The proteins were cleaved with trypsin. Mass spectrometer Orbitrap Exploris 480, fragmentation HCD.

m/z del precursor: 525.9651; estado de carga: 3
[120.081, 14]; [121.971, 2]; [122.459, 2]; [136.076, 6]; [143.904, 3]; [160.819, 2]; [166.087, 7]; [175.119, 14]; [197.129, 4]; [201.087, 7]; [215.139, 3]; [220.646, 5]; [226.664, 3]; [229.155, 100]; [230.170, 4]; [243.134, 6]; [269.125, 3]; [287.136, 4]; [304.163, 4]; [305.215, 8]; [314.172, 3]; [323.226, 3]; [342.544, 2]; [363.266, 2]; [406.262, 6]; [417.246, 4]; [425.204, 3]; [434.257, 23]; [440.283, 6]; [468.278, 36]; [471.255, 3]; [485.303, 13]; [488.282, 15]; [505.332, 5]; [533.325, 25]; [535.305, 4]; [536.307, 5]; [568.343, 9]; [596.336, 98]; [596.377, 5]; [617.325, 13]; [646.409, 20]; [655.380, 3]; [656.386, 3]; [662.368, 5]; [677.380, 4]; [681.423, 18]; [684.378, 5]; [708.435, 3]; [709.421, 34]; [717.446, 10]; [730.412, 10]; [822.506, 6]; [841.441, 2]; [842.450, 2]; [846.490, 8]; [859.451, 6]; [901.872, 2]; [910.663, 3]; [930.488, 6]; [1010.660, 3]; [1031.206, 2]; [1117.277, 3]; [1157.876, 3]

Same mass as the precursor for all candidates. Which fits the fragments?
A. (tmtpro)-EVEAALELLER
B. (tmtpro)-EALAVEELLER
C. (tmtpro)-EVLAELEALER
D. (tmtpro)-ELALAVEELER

Select C ((tmtpro)-EVLAELEALER). Count of matched b and y ions: 6 for A, 5 for B, 13 for C and 4 for D.

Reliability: confident
Peaks accounted for: [(533.325, "b2"), (434.257, "b1"), (646.409, "b3"), (488.282, "y4"), (175.119, "y1"), (617.325, "y5"), (717.446, "b4"), (730.412, "y6"), (305.215, "cleaved tag"), (846.490, "b5"), (930.488, "y8"), (406.262, "a1"), (859.451, "y7"), (505.332, "a2"), (417.246, "y3"), (304.163, "y2"), (287.136, "y2-NH3"), (314.172, "internal-LAE"), (471.255, "y4-NH3"), (842.450, "y7-H2O+i"), (841.441, "y7-H2O")]